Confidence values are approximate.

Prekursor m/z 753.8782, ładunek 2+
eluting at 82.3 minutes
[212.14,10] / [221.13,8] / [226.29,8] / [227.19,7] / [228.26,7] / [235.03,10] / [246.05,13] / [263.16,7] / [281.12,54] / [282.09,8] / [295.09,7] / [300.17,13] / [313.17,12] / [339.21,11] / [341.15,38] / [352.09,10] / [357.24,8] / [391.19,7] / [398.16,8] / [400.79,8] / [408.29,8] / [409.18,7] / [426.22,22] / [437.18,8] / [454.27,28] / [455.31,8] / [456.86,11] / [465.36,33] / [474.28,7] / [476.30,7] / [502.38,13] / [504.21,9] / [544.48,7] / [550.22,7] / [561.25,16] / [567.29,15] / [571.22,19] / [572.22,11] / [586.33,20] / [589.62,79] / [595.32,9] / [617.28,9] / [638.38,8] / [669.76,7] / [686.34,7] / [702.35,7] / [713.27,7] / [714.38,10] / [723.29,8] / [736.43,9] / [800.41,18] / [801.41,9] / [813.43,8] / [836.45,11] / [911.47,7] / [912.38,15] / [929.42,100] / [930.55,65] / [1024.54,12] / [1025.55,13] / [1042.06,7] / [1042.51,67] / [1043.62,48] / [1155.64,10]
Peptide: SPGALYPNEIIADF, 0.99
Mods: none; Elemental formula: C70H103N15O22; Calculated monoisotopic mass: 1505.7402 Da; Error: +1.1 ppm; Explained intensity: 52%; Cleavages seen: 8 of 13; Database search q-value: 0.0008
Peak assignments:
  263.16 y2-H2O
  281.12 y2
  295.09 b4-H2O
  313.17 b4
  352.09 y3
  398.16 a5
  408.29 b5-H2O
  426.22 b5
  465.36 y4
  571.22 b6-H2O
  686.34 b7
  800.41 b8
  801.41 b8 iso1
  911.47 b9-H2O
  912.38 b9-NH3
  929.42 b9
  930.55 b9 iso1
  1024.54 b10-H2O
  1025.55 b10-NH3
  1042.51 b10
  1043.62 b10 iso1
  1155.64 b11

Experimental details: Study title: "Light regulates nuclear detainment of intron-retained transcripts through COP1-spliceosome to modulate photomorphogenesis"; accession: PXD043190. The biological source of the sample is Arabidopsis thaliana. Sample details: genotype: DCS5 overexpression (YFP tag); treatment: immunoprecipitation bait DCS5 (YFP tag). Proteins were cut into peptides with trypsin. The peptide ions were fragmented by HCD; the mass spectrometer was Orbitrap Fusion. MS2 resolution: low (0.5 m/z tolerance).